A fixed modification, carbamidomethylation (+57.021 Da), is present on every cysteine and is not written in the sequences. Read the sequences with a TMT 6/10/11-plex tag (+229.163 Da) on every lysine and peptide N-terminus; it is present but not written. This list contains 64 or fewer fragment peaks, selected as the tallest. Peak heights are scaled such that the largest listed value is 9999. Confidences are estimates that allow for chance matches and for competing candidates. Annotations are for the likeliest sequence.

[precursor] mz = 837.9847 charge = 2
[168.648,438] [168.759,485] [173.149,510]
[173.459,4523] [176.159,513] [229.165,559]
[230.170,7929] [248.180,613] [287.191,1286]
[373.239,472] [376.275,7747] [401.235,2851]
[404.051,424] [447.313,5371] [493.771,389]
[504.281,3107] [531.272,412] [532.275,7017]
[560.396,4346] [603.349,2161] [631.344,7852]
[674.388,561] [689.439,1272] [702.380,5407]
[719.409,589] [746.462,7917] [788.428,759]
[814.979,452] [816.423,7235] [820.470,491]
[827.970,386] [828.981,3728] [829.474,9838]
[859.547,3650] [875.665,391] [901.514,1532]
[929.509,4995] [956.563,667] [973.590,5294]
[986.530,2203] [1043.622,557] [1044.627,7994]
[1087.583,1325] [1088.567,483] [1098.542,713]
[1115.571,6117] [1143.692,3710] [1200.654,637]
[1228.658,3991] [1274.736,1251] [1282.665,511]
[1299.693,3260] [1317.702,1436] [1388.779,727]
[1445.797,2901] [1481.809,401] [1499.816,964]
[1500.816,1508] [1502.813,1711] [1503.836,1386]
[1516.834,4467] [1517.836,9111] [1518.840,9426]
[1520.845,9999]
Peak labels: {"y1 +K": 376.275, "y2 +A": 447.313, "y3 +L": 560.396, "y4 +E": 689.439, "y5 +G": 746.462, "y6 +L": 859.547, "y7 +N": 973.590, "y8 +A": 1044.627, "y9 +V": 1143.692, "y10 +M": 1274.736, "y11 +N": 1388.779, "b1 +G": 287.191, "b2 +N": 401.235, "b3 +M": 532.275, "b4 +V": 631.344, "b5 +A": 702.380, "b6 +N": 816.423, "b7 +L": 929.509, "b8 +G": 986.530, "b9 +E": 1115.571, "b10 +L": 1228.658, "b11 +A": 1299.693, "y7-NH3": 956.563, "b9-NH3": 1098.542, "b11-NH3": 1282.665, "a2": 373.239, "a3": 504.281, "a4": 603.349, "a5": 674.388, "a6": 788.428, "a7": 901.514, "a9": 1087.583, "a10": 1200.654, "precursor-H2O++": 828.981, "precursor-NH3++": 829.474, "tag ion": 230.170}
Putative peptide: GNMVANLGELAK
Reliability: 99%
Alternative assignments: none found
Chemical formula: C67[13C]8H129N17[15N]2O21S; Source protein: Leucine-rich repeat-containing protein 23 (LRRC23, Q53EV4); Location: 254-265; Organism: Homo sapiens; Order not fixed by the main ion series: none

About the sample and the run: organism=Homo sapiens. Sample conditions: material: sperm from semen; clinical group: normal. The protease here was trypsin. Spectra were recorded on Orbitrap Fusion using HCD fragmentation.